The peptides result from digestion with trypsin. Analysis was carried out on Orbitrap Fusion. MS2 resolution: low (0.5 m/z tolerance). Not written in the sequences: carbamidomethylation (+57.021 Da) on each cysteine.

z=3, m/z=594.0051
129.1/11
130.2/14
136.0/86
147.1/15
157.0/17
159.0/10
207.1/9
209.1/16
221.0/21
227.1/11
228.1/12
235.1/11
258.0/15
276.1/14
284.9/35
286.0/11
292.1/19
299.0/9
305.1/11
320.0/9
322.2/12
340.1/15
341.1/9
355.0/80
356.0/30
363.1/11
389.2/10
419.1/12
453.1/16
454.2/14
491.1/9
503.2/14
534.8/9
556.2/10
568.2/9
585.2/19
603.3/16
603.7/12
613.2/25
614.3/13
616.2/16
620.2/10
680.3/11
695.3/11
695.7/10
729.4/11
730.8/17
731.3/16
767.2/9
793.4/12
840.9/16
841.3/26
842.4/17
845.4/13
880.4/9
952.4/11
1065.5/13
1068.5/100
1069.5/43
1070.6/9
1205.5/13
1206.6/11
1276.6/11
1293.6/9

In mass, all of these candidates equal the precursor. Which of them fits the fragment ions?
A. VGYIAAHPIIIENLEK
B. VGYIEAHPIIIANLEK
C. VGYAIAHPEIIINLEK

C; VGYAIAHPEIIINLEK. Matched b and y ions stand at 13 for A, 11 for B and 17 for C.

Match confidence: 0.99
Peak labels: 1068.5 y9, 136.0 imm Y, 1069.5 y9 isotope, 841.3 y15++, 292.1 a3, 157.0 b2, 730.8 y13++, 842.4 y7, 603.3 y10++, 616.2 y5, 147.1 y1, 258.0 y2-H2O, 503.2 y4, 276.1 y2, 1205.5 y10, 1276.6 y11, 695.3 y12++, 363.1 a4, 1206.6 y10 isotope, 729.4 y6, 389.2 y3, 320.0 b3, 534.8 y9++